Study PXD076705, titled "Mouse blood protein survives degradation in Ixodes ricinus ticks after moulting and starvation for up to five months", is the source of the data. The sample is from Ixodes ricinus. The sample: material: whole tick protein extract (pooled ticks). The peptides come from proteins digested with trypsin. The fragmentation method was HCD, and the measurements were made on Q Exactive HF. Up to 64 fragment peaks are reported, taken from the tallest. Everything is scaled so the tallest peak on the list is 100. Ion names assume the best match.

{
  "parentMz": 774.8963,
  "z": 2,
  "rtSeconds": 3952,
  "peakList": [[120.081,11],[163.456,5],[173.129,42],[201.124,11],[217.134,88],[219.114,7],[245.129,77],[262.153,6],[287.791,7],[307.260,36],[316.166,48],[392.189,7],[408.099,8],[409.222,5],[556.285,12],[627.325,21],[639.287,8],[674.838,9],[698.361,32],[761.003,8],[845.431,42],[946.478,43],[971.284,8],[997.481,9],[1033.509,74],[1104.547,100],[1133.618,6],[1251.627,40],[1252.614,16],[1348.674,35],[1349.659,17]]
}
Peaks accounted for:
imm. F	120.08
a(2)	173.13
b(2)	201.12
internal-FA	219.11
y(2)-NH3	245.13
y(2)	262.15
internal-PFA	316.17
y(3)-NH3	392.19
y(3)	409.22
y(4)	556.29
y(5)	627.33
y(12)++	674.84
y(6)	698.36
y(7)	845.43
y(8)	946.48
y(9)	1033.51
y(10)	1104.55
y(11)	1251.63
y(12)	1348.67
Best match: TVPFASTFAAFFSR
Confidence in the match: very high
Molecular formula: C75H105N17O19
Calculated monoisotopic mass: 1547.7773 Da
Precursor mass error: +0.5 ppm
Intensity explained: 74%
Cleavages seen: 11 of 13
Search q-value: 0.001
Measured neutral mass: 1547.778 Da
Residues whose order the peaks leave open: T1-V2, S13-R14